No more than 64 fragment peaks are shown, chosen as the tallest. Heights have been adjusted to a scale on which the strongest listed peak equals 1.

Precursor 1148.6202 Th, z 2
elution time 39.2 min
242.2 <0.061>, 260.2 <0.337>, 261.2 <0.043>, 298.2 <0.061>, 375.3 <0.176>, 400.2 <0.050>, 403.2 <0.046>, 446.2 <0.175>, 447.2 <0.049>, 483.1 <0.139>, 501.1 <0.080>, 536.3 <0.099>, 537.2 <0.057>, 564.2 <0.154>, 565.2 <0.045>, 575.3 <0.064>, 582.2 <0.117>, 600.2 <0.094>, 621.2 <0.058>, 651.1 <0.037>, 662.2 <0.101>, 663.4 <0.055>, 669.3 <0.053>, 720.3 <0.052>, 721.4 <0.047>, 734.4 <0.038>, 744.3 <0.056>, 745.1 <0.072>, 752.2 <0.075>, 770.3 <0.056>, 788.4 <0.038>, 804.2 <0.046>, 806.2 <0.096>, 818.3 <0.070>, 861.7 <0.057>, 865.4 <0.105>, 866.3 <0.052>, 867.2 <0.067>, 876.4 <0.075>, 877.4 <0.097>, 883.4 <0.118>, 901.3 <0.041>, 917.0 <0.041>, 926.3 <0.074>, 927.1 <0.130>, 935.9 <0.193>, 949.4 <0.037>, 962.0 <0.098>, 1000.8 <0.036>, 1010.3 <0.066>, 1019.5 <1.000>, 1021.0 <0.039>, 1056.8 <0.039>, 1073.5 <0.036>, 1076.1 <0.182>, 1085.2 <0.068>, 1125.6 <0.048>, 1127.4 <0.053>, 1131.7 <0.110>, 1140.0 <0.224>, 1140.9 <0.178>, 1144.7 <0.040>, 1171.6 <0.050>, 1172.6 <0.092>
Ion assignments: y2 +LK = 260.2, y3 +D = 375.3, y4 +A = 446.2, y5 +E = 575.3, y6 +S = 662.2, y11 = 1125.6, b3 +IAL = 298.2, b5 +EH = 564.2, b6 +G = 621.2, b7 +V = 720.3, b8 +R = 876.4, b11 +PVV = 1171.6, b20(2+) = 1019.5, y2-H2O = 242.2, y9-H2O = 949.4, a5 = 536.3, y4+i = 447.2, b5+i = 565.2, y6+i = 663.4
Candidates:
1. IALEHGVRPVVGTTGFSEADLK, 99%
Modifications: none
Elemental formula: C102H166N28O32
Theoretical neutral mass: 2295.2223 Da
Share of listed intensity explained: 43%
Backbone bonds with an ion: 11 of 21
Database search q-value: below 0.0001
Residues the ladder does not order: I1-L3, E4-H5, P9-V11, G12-F16, L21-K22

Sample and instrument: In terms of species, the sample is from Bacillus subtilis subsp. subtilis NCIB 3610 = ATCC 6051 = DSM 10. Cell pellets lysed in 6 M guanidine HCl with heating, methanol precipitation, reduction/alkylation (TCEP/CAA) in urea, overnight trypsin digestion, Strata-X desalting; peptides analysed by nanoLC-MS/MS on Orbitrap instruments. Sample details: strain: NCIB 3610; material: pellicle biofilm cells; time: 32 h. Proteins were subjected to digestion with trypsin. Fragmentation by HCD. Fragments were measured at unit resolution, so match them within 0.5 m/z.